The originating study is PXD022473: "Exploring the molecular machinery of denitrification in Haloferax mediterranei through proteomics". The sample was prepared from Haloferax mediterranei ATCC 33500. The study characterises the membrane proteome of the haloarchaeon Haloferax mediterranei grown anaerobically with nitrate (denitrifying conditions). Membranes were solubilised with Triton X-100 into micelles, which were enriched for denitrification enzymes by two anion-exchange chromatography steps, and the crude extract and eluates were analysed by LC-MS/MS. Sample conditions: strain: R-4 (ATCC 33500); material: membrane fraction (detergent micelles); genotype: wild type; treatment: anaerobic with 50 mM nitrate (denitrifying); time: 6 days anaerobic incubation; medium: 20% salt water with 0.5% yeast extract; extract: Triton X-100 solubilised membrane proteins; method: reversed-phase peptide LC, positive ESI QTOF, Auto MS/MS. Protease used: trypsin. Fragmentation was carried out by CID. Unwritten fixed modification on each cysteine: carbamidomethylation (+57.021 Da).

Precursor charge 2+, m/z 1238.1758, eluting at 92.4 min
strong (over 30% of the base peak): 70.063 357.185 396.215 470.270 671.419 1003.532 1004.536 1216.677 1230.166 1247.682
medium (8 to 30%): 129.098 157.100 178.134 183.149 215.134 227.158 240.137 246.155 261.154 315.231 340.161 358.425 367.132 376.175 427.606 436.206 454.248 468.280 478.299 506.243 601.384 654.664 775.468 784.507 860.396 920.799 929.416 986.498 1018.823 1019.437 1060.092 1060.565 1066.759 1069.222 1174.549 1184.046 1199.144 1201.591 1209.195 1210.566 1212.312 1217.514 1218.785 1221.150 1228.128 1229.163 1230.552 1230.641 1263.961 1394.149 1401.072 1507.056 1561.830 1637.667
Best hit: GQK(carb)LPIFSGSGLPHNDLALQIAR
Assignment confidence: doubtful, 35%
Neutral mass: 2474.337 Da
Matched peaks: 246.155: y(2) | 671.419: y(6) | 784.507: y(7) | 1247.682: y(11) | 1561.830: y(15) | 1003.532: y(19)^2+ | 1060.092: y(20)^2+ | 357.185: b(3) | 470.270: b(4) | 1230.641: y(11)-NH3 | 340.161: b(3)-NH3 | 1229.163: precursor-H2O^2+ | 367.132: internal HND | 70.063: Imm-P